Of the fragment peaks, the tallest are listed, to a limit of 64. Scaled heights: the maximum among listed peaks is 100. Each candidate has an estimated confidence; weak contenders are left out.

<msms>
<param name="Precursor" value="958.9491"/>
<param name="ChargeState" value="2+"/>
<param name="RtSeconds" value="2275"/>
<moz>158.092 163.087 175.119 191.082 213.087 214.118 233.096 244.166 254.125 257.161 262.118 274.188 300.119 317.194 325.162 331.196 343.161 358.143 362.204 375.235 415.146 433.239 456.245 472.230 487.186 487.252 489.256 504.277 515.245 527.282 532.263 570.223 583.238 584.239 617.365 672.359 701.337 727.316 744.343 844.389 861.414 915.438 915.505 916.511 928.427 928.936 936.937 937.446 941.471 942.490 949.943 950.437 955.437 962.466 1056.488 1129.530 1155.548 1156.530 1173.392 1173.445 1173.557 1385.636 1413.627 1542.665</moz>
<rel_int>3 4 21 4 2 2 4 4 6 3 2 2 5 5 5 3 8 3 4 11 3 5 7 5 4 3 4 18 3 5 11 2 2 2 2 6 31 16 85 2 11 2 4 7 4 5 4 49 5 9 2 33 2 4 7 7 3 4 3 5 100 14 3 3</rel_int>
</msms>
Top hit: (carb)-FANRPDPNTPMEETVR
Confidence: almost certain
Modifications: carbamylation on the N-terminus | Formula: C80H125N25O28S | Error: -0.5 ppm | Matched intensity: 62% | Cleavages seen: 10 of 15 | Measured neutral mass: 1915.884 Da
Annotated peaks: 158.092 = y1-NH3; 163.087 = a1; 175.119 = y1; 191.082 = b1; 213.087 = int(PD); 257.161 = y2-NH3; 262.118 = b2; 274.188 = y2; 358.143 = int(PME); 375.235 = y3; 487.186 = int(PMEE); 487.252 = y4-NH3; 504.277 = y4; 532.263 = b4; 727.316 = b6-NH3; 744.343 = b6; 844.389 = y7-NH3; 861.414 = y7; 949.943 = p-H2O^2+; 950.437 = p-NH3^2+; 955.437 = b8; 962.466 = y8; 1056.488 = b9; 1155.548 = y10-H2O; 1156.530 = y10-NH3; 1173.557 = y10; 1385.636 = y12; 1413.627 = b12; 1542.665 = b13

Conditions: The sample is from Homo sapiens. Conditions of this sample: clinical group: histologically normal; time: adult; material: monocytes; extract: basic reversed-phase peptide fractionation; method: basic reversed-phase fractionation, LTQ Orbitrap Elite; fraction: 24. MS/MS fragmentation: HCD.